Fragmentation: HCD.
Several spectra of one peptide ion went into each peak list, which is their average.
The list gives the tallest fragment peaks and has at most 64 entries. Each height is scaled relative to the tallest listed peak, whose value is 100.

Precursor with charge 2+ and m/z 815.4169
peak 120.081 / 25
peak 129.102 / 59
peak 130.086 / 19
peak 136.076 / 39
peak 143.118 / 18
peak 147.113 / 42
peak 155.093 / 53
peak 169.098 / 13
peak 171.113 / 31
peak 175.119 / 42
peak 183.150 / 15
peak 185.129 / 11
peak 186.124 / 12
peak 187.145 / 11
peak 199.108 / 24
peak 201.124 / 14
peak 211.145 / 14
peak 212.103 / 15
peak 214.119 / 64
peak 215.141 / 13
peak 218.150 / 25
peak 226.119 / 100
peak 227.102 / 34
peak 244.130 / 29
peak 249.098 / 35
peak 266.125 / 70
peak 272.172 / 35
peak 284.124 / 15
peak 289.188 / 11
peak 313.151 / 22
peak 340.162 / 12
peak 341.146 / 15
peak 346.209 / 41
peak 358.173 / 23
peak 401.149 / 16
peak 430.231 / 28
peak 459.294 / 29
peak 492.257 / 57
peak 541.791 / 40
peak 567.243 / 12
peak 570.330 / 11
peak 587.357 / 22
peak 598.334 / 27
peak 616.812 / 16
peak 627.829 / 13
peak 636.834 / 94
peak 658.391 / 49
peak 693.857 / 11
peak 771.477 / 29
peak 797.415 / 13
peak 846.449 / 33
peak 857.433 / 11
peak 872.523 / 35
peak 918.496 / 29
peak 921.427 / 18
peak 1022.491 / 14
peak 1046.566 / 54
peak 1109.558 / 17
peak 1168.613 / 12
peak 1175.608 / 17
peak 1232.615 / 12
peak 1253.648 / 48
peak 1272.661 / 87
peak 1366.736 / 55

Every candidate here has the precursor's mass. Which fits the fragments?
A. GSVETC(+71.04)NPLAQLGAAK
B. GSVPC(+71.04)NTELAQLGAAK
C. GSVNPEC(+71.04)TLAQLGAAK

Answer C: GSVNPEC(+71.04)TLAQLGAAK. Matched b and y ions: 10 for A, 10 for B and 16 for C.

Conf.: 99%
Assigned peaks: y1-H2O at 129.102, y1-NH3 at 130.086, int LG-CO at 143.118, y1 at 147.113, int LG at 171.113, int LA at 185.129, int VN-CO at 186.124, int TL-CO at 187.145, int PE-CO at 199.108, y2-NH3 at 201.124, int NP at 212.103, int VN at 214.119, int TL at 215.141, y2 at 218.150, b3-H2O at 226.119, int PE at 227.102, b3 at 244.130, y3 at 289.188, b4-H2O at 340.162, b4-NH3 at 341.146, y4 at 346.209, b4 at 358.173, int PEC(+71.04) at 401.149, y5 at 459.294, b6-NH3 at 567.243, y6-NH3 at 570.330, y6 at 587.357, y12-H2O(2+) at 627.829, y12(2+) at 636.834, y7 at 658.391, y13(2+) at 693.857, y8 at 771.477, y9 at 872.523, y10 at 1046.566, y11 at 1175.608, y12 at 1272.661